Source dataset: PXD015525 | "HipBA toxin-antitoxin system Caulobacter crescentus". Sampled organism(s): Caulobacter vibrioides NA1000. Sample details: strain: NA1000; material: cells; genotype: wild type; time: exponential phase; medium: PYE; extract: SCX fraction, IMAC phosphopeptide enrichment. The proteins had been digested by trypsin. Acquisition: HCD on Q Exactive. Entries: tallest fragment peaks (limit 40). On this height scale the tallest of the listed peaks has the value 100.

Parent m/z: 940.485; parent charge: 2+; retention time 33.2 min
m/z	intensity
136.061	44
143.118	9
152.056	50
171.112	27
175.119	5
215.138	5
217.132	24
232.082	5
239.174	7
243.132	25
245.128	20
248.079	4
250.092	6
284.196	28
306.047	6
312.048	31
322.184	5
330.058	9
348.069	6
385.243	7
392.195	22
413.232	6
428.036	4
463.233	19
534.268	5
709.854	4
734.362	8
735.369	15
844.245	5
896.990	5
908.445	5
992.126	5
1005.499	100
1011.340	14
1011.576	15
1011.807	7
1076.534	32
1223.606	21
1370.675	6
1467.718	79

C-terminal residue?
Arginine, symbol R.

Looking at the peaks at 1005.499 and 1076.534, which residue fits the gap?
The distance between the peaks is 71.035, which fits the residue mass of alanine (A), 71.037.

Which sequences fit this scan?
1. AVLEPFFAPTLENEFR, probability 99%

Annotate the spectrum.
y1	175.119
y2	322.184
y7	908.445
y8	1005.499
y9	1076.534
y10	1223.606
y11	1370.675
y12	1467.718
y12^2	734.362
b2	171.112
b3	284.196
b4	413.232
a2	143.118
a4	385.243
int(TL)	215.138
int(PF-CO)	217.132
int(LE)	243.132
int(PF)	245.128
int(PFF)	392.195
int(PFFA)	463.233